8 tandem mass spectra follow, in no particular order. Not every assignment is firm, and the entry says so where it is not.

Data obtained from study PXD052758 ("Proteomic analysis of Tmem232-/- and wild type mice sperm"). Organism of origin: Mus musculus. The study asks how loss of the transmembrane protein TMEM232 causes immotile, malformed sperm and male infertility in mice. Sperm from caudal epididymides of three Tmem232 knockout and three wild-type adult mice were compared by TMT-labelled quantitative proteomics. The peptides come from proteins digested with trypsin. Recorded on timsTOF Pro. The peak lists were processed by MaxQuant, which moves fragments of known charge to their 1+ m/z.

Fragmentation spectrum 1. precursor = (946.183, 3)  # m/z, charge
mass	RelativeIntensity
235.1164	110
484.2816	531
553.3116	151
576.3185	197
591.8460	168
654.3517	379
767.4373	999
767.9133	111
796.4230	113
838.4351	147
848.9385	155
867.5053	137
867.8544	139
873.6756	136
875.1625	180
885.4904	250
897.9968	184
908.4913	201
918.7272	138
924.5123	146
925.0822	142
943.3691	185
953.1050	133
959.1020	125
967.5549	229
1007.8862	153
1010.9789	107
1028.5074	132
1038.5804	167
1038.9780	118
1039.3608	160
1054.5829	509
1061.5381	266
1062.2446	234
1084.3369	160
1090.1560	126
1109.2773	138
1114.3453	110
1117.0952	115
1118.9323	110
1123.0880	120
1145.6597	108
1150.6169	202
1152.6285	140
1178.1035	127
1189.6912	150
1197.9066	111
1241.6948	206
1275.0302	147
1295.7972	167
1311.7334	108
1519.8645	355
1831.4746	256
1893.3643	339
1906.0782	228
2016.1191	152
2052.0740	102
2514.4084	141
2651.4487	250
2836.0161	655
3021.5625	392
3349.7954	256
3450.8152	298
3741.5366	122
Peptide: unknown

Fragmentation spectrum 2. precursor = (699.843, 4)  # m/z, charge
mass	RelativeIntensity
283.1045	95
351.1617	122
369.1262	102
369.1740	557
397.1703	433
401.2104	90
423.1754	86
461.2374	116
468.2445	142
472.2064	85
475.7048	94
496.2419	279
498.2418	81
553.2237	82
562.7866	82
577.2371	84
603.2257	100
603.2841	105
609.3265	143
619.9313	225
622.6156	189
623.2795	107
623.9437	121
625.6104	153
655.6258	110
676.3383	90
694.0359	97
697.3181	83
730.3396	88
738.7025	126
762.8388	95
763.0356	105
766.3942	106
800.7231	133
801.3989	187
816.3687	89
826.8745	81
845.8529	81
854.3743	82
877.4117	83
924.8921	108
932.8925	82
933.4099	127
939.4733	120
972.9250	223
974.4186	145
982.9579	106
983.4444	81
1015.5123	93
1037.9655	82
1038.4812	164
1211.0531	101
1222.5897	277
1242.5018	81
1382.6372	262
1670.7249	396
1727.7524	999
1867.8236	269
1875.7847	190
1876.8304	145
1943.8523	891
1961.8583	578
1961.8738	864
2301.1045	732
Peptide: not identified

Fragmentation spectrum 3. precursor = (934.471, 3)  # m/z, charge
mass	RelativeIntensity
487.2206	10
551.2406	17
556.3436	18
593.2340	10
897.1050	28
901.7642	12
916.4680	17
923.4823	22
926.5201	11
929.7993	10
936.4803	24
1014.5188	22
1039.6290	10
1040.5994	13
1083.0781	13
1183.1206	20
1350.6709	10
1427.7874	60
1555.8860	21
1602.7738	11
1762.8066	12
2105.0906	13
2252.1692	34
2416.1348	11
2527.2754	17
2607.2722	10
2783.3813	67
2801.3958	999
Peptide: no confident match

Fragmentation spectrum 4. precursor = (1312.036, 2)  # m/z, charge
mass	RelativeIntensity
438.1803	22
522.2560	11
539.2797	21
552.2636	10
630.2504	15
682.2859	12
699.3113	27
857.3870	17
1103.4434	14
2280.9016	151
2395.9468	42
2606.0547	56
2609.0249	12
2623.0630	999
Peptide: no confident match

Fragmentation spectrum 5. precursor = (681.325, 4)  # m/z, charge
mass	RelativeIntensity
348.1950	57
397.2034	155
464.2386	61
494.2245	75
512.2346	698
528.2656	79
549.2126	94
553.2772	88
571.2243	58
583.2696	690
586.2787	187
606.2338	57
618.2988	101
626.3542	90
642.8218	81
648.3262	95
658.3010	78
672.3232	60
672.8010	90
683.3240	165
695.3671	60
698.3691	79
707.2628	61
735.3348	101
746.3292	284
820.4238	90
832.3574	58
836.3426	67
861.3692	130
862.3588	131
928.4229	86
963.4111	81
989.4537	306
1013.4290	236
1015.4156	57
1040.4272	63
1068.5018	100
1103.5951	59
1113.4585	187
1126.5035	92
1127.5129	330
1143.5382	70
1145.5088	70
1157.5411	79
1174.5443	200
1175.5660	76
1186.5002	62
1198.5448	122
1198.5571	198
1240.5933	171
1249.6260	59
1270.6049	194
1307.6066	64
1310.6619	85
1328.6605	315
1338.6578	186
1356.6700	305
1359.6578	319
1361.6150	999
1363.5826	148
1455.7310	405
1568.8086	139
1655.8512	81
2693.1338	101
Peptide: unknown

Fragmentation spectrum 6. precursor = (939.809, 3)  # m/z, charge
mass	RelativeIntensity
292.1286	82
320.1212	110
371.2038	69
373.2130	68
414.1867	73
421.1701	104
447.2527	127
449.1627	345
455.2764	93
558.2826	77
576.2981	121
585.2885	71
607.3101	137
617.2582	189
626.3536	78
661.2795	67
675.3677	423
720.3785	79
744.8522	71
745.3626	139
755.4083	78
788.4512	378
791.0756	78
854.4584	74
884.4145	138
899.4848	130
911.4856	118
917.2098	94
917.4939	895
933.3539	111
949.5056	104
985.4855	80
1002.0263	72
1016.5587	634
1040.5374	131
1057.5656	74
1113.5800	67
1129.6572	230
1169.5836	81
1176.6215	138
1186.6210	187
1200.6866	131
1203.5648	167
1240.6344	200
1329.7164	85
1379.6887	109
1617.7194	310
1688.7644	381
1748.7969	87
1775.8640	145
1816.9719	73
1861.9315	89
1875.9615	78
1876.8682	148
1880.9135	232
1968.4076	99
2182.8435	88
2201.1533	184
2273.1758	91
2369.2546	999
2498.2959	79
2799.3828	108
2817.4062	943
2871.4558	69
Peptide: not identified

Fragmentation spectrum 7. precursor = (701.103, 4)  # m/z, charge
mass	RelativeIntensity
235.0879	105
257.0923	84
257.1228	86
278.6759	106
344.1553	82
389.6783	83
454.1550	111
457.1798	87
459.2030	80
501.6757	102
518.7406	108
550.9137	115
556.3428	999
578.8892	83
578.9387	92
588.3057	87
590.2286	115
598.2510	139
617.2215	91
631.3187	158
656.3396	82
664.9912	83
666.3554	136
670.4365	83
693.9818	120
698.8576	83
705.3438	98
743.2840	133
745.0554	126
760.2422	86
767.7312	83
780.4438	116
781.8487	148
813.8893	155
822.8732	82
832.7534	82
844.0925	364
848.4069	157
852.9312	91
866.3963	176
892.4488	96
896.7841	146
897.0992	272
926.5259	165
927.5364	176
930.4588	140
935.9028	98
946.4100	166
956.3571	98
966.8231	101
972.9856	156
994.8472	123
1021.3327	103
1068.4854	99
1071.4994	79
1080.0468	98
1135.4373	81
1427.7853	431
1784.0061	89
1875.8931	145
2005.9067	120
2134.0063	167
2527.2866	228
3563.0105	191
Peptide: ILHMAEGIDIGEMPSYDLM(ox)LPKPSK - very low, 25% / ILHM(ox)AEGIDIGEMPSYDLMLPKPSK - very low, 20% / ILHMAEGIDIGEM(ox)PSYDLMLPKPSK - very low, 15%
Too few site-determining ions to place the modification firmly.
Fragment annotation for the first candidate: y5²⁺ (278.68) | y5 (556.34) | b12-H2O²⁺ (631.32) | y24³⁺ (896.78)

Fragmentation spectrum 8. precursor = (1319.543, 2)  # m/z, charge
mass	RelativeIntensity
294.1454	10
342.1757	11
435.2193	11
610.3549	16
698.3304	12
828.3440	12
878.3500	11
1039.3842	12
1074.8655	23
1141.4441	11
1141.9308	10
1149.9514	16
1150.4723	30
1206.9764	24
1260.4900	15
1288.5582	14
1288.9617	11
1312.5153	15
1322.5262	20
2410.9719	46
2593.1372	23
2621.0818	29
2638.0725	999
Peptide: NLNPVC(cam)GTDMNTYSNEC(cam)TLC(cam)M(ox)K - low, 60%
Fragment annotation: y2 (294.15) | b3 (342.18) | b6 (698.33) | y6 (828.34) | y9-NH3 (1141.44) | y20 (2410.97) | prec (2638.07)